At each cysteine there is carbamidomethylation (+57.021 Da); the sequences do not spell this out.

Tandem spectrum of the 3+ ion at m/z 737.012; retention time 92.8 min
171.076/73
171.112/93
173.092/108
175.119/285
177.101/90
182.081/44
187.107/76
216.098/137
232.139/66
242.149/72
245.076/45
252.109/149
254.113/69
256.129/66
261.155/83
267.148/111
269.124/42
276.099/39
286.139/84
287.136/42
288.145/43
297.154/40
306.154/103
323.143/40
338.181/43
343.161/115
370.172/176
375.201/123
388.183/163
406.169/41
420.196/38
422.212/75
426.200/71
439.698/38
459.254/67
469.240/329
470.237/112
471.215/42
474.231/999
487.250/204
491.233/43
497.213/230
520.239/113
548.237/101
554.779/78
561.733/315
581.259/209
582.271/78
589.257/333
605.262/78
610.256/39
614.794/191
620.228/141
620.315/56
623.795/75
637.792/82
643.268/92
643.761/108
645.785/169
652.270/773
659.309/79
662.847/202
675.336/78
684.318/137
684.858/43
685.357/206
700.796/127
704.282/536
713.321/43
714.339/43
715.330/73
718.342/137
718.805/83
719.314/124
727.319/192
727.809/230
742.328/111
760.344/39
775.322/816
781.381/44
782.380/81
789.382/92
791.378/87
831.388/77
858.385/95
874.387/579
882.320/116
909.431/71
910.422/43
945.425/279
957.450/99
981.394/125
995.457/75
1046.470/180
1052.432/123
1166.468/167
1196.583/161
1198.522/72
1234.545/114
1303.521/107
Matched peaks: 175.119: y1 | 474.231: y4 | 589.257: y5 | 704.282: y6 | 775.322: y7 | 874.387: y8 | 945.425: y9 | 1046.470: y10 | 1234.545: y12 | 173.092: b2 | 287.136: b3 | 388.183: b4 | 487.250: b5 | 269.124: b3-H2O | 370.172: b4-H2O | 469.240: b5-H2O | 858.385: b9-H2O | 459.254: a5 | 242.149: int AVA | 286.139: int VAD
Interpretation: ATNTVSQSSVSTTAVADDPSDR
P(correct): 99%
Alternatives: none in contention
Mods: none; Chemical formula: C87H145N27O40; Calculated monoisotopic mass: 2208.0142 Da; Explained intensity: 39%; Backbone bonds with an ion: 13 of 21; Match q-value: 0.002; Residues whose order the peaks leave open: A1-T2, S6-V10, S11-T12, P19-D21

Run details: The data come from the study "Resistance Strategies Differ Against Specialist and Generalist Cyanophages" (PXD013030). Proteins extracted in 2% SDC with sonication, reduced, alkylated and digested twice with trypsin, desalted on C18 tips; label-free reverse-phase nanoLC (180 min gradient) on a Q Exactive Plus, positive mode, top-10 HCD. The sample: organism: Synechococcus; treatment: cyanophage infection. Protease used: trypsin. The peptide ions were fragmented by HCD.